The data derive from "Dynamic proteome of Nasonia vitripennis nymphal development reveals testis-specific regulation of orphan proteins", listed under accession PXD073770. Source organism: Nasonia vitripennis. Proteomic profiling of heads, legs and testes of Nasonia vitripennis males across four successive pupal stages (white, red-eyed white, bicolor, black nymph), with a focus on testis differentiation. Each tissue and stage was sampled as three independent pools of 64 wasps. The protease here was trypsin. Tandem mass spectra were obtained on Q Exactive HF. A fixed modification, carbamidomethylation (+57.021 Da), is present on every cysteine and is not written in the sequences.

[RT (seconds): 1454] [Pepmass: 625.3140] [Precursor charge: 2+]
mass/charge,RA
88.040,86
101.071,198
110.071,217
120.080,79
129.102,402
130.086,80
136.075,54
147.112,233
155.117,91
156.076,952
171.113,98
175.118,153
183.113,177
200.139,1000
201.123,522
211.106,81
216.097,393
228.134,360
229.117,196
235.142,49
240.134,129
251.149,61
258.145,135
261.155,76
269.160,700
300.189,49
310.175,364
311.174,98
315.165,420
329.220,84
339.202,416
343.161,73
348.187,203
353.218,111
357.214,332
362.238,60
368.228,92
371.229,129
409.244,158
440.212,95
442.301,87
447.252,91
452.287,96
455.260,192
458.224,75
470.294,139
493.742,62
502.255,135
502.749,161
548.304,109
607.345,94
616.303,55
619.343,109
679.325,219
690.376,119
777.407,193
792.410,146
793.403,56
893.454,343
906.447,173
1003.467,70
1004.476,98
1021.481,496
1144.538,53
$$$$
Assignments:
- 147.112: y(1) +K
- 362.238: y(3) +SK
- 679.325: y(6) +SDD
- 792.410: y(7) +L
- 893.454: y(8) +T
- 229.117: b(2) +DL
- 458.224: b(4) +QT
- 129.102: y(1)-H2O
- 130.086: y(1)-NH3
- 1004.476: y(9)-NH3
- 502.255: y(9)-H2O(2+)
- 502.749: y(9)-NH3(2+)
- 211.106: b(2)-H2O
- 440.212: b(4)-H2O
- 88.040: a(1)
- 201.123: a(2)
- 616.303: prec-H2O(2+)
- 101.071: immonium Q
Putative peptide: DLQTLSDDSKK, highly likely
Modifications: none; Theoretical neutral mass: 1248.6198 Da; Precursor error: -5.0 ppm; Share of listed intensity explained: 25%; Bonds covered: 6 of 10; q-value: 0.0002; Neutral mass: 1248.613 Da
Likely also present: NLDESAATVSNK (2+, m/z 624.81): b(2) 228.134, y(2) 261.155, b(3) 343.161, y(3) 348.187, y(4) 447.252, y(5) 548.304, y(6) 619.343, y(7) 690.376, y(8) 777.407, y(9) 906.447, y(10) 1021.481